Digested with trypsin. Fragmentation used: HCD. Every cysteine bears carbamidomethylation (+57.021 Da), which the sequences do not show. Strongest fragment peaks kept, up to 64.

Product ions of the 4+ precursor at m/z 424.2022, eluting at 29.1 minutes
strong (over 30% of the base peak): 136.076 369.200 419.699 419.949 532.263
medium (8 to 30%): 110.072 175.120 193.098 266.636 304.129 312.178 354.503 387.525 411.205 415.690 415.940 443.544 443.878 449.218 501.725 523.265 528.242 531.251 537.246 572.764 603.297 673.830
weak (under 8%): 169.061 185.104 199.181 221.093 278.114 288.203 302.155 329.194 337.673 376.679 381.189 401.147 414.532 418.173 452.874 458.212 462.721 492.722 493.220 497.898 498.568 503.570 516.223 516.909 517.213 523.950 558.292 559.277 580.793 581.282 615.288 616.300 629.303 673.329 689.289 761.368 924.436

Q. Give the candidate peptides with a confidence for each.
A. QGYNAVHYSAAYGHR, probability 0.99

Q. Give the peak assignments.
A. 419.949 [prec-NH3++++] | 136.076 [imm(Y)] | 419.699 [prec-H2O++++] | 369.200 [y3+] | 532.263 [y4+] | 411.205 [y11+++] | 266.636 [y4++] | 572.764 [b11-H2O++] | 537.246 [b10-H2O++] | 531.251 [y9++] | 354.503 [y9+++] | 449.218 [y12+++] | 110.072 [imm(H)] | 387.525 [y10+++] | 501.725 [b9-H2O++] | 312.178 [y2+] | 175.120 [y1+] | 673.830 [y12++ M+1] | 603.297 [y5+] | 193.098 [internal GY-CO] | 462.721 [y8++] | 616.300 [y11++] | 169.061 [b2-NH3+] | 302.155 [y5++] | 673.329 [y12++] | 185.104 [y3++] | 381.189 [y7++] | 376.679 [b7-H2O++] | 517.213 [b5-NH3+] | 516.223 [b5-H2O+] | 580.793 [y10++] | 761.368 [y7+] | 503.570 [y13+++] | 221.093 [internal GY] | 337.673 [y6++] | 615.288 [b6-H2O+] | 278.114 [internal YN] | 924.436 [y8+] | 458.212 [b8-H2O++]

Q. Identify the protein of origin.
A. Serine/threonine-protein phosphatase 6 regulatory ankyrin repeat subunit A (ANKRD28, O15084), residues 504 to 518.

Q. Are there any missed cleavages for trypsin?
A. The peptide contains none.

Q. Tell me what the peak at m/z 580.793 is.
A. m/z 580.793: y10++, the last 10 residues (VHYSAAYGHR), charge 2+.

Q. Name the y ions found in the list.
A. y1, y2, y3, y4, y5, y6, y7, y8, y9, y10, y11, y12 and y13.